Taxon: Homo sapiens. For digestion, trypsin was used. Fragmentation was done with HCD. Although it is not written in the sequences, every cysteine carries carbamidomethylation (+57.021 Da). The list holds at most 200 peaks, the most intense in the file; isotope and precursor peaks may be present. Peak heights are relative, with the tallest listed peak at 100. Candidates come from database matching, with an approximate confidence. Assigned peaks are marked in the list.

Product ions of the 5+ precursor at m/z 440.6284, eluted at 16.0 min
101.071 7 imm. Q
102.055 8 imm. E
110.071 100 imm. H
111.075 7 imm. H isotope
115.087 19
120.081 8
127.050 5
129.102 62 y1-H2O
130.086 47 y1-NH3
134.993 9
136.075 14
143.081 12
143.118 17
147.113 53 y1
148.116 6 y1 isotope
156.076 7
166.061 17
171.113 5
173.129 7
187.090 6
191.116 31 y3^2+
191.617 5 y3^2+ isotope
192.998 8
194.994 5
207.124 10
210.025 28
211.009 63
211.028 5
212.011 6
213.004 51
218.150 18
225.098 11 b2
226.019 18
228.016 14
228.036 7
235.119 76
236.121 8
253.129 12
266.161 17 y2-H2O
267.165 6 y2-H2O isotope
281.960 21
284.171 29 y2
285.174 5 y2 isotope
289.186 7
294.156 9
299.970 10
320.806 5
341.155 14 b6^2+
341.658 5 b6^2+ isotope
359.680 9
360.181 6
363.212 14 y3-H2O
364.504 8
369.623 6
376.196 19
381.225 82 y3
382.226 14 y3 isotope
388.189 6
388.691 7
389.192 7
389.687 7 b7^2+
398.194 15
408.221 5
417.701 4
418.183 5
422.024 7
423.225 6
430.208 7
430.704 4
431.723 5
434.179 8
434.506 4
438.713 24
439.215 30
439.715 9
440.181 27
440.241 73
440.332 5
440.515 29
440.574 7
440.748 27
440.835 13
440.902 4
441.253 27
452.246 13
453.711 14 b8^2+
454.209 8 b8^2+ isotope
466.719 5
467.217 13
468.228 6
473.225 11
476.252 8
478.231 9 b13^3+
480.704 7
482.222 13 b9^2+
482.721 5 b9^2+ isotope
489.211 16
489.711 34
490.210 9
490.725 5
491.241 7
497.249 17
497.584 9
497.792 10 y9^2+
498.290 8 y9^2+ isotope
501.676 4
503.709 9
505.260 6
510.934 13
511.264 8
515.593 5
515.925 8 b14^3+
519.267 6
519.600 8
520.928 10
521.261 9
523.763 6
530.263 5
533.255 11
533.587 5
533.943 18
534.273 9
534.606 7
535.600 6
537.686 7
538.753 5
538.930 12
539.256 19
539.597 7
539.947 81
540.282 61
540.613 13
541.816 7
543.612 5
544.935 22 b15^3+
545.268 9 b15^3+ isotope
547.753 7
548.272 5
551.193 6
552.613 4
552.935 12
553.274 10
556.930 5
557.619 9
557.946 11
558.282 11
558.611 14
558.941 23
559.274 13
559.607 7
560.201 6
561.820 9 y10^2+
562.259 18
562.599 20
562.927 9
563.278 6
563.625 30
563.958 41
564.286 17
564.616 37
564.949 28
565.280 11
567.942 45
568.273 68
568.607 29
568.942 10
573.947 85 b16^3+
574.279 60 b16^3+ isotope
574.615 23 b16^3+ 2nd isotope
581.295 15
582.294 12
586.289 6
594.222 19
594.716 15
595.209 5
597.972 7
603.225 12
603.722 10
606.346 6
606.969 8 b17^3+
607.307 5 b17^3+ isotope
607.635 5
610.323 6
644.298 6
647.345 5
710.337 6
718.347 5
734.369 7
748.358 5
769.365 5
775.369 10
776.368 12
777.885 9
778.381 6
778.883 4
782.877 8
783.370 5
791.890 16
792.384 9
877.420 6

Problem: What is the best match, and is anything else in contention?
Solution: {"HSENRGPQGNQARLSSVPHK": "very high, 99%"}

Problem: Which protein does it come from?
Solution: Autophagy-related protein 2 homolog B (ATG2B, Q96BY7), residues 651 to 670.

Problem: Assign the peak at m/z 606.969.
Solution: The peak at m/z 606.969 belongs to b17^3+, i.e. the first 17 residues (HSENRGPQGNQARLSSV), charge 3+.